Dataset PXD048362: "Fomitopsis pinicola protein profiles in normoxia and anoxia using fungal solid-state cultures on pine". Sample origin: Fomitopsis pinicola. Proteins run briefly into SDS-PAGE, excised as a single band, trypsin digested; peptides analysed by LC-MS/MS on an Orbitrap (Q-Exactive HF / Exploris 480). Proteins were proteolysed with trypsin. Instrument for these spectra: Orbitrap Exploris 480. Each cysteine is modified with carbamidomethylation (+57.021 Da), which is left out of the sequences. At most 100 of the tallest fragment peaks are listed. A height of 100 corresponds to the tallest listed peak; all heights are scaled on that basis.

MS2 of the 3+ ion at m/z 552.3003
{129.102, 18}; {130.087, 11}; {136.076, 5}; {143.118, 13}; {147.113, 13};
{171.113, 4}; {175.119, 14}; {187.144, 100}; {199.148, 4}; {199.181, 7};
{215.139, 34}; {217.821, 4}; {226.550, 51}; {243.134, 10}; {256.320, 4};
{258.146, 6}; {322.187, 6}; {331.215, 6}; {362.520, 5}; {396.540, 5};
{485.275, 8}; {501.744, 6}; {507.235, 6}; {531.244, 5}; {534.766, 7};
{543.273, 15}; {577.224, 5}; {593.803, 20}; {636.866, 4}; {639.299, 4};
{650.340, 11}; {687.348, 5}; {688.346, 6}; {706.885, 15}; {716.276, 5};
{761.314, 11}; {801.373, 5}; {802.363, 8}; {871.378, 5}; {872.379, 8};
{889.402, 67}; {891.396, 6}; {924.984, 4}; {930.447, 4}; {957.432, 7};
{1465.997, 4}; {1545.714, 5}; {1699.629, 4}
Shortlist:
  ELLITHSISTNDRR | 0.90
Mods: none | Theoretical neutral mass: 1653.8798 Da | Mass error: -0.5 ppm | Intensity explained: 23% | Cleavages seen: 6 of 13 | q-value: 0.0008
Labelled peaks: y1 at 175.12; y2 at 331.22; y9++ at 543.27; y10++ at 593.80; y11++ at 650.34; y12++ at 706.89; b2 at 243.13; y9-NH3++ at 534.77; a2 at 215.14